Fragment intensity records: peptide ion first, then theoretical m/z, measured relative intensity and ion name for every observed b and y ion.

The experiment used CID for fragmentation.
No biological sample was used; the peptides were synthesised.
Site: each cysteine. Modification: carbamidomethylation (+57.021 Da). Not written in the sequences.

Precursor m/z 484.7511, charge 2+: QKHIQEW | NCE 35
205.097; I=67 "y1"
382.706; I=33 "b6(2+)"
462.198; I=100 "y3"
712.341; I=100 "y5"

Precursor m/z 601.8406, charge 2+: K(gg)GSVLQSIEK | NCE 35
276.155; I=22 "y2"
300.167; I=42 "b2"
387.199; I=19 "b3"
389.239; I=15 "y3"
452.261; I=1 "y8(2+)"
476.271; I=69 "y4"
480.772; I=1 "y9(2+)"
486.267; I=42 "b4"
528.788; I=2 "b9(2+)"
604.330; I=2 "y5"
717.414; I=100 "y6"
727.410; I=34 "b6"
814.442; I=12 "b7"
816.483; I=50 "y7"
903.515; I=80 "y8"
927.526; I=29 "b8"
960.536; I=38 "y9"
1056.568; I=28 "b9"

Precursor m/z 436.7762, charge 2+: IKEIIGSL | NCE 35
132.102; I=11 "y1"
219.134; I=11 "y2"
242.186; I=35 "b2"
276.155; I=45 "y3"
371.229; I=27 "b3"
380.234; I=3 "y7(2+)"
389.239; I=45 "y4"
484.313; I=43 "b4"
502.324; I=3 "y5"
597.397; I=100 "b5"
631.366; I=61 "y6"
654.419; I=11 "b6"
741.451; I=36 "b7"
759.461; I=15 "y7"

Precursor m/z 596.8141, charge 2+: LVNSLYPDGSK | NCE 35
213.160; I=13 "b2"
234.145; I=3 "y2"
291.166; I=6 "y3"
327.203; I=9 "b3"
333.658; I=4 "y6(2+)"
390.200; I=5 "y7(2+)"
406.193; I=3 "y4"
414.235; I=9 "b4"
433.716; I=8 "y8(2+)"
490.738; I=16 "y9(2+)"
503.246; I=48 "y5"
527.319; I=42 "b5"
540.272; I=14 "y10(2+)"
666.309; I=100 "y6"
690.382; I=28 "b6"
779.393; I=21 "y7"
787.435; I=6 "b7"
866.425; I=21 "y8"
902.462; I=6 "b8"
959.483; I=8 "b9"
980.468; I=71 "y9"
1046.515; I=12 "b10"
1079.537; I=4 "y10"

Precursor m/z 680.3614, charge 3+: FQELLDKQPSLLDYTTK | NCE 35
248.160; I=1 "y2"
276.134; I=14 "b2"
349.208; I=1 "y3"
405.177; I=7 "b3"
470.753; I=1 "y8(2+)"
501.766; I=12 "b8(2+)"
512.271; I=8 "y4"
518.261; I=6 "b4"
519.279; I=65 "y9(2+)"
550.293; I=3 "b9(2+)"
583.309; I=3 "y10(2+)"
593.809; I=9 "b10(2+)"
627.298; I=18 "y5"
631.345; I=8 "b5"
647.356; I=14 "y11(2+)"
650.351; I=12 "b11(2+)"
704.870; I=20 "y12(2+)"
706.893; I=6 "b12(2+)"
740.383; I=26 "y6"
746.372; I=9 "b6"
761.412; I=31 "y13(2+)"
764.406; I=6 "b13(2+)"
817.954; I=27 "y14(2+)"
853.467; I=17 "y7"
874.467; I=18 "b7"
882.475; I=100 "y15(2+)"
896.462; I=1 "b15(2+)"
940.499; I=8 "y8"
946.986; I=3 "b16(2+)"
1002.525; I=29 "b8"
1037.551; I=36 "y9"
1165.610; I=1 "y10"

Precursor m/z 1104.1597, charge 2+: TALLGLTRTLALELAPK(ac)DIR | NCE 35
403.230; I=2 "y3"
670.388; I=12 "y5"
741.425; I=7 "y6"
769.457; I=2 "y13(2+)"
819.981; I=2 "y14(2+)"
826.515; I=5 "b8"
854.509; I=19 "y7"
876.523; I=2 "y15(2+)"
905.033; I=2 "y16(2+)"
927.562; I=2 "b9"
983.552; I=8 "y8"
1017.104; I=1 "b19(2+)"
1018.117; I=3 "y18(2+)"
1040.646; I=5 "b10"
1053.636; I=2 "y19(2+)"
1096.636; I=6 "y9"
1111.683; I=3 "b11"
1167.673; I=8 "y10"
1224.767; I=7 "b12"
1280.757; I=8 "y11"
1353.810; I=25 "b13"
1381.805; I=11 "y12"
1466.894; I=8 "b14"
1537.906; I=25 "y13"
1805.089; I=3 "b17"
1920.116; I=100 "b18"
1922.143; I=2 "y17"

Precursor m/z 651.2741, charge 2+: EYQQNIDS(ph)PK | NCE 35
244.166; I=14 "y2"
293.113; I=4 "b2"
411.164; I=51 "y3"
421.172; I=8 "b3"
441.192; I=3 "y7(2+)"
505.221; I=64 "y8(2+)"
526.191; I=85 "y4"
549.230; I=25 "b4"
586.753; I=27 "y9(2+)"
639.275; I=57 "y5"
663.273; I=2 "b5"
753.318; I=100 "y6"
776.357; I=8 "b6"
881.376; I=18 "y7"
891.384; I=9 "b7"
1009.435; I=4 "y8"
1058.383; I=3 "b8"
1155.435; I=4 "b9"
1172.498; I=1 "y9"

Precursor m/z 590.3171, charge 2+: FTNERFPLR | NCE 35
175.119; I=31 "y1"
249.123; I=7 "b2"
288.203; I=5 "y2"
344.716; I=100 "y5(2+)"
363.166; I=2 "b3"
385.256; I=45 "y3"
398.193; I=4 "b6(2+)"
409.238; I=10 "y6(2+)"
446.719; I=7 "b7(2+)"
466.259; I=15 "y7(2+)"
492.209; I=8 "b4"
503.261; I=7 "b8(2+)"
516.783; I=19 "y8(2+)"
532.324; I=69 "y4"
648.310; I=36 "b5"
688.425; I=10 "y5"
795.378; I=25 "b6"
817.468; I=3 "y6"
892.431; I=1 "b7"
931.511; I=2 "y7"
1005.515; I=92 "b8"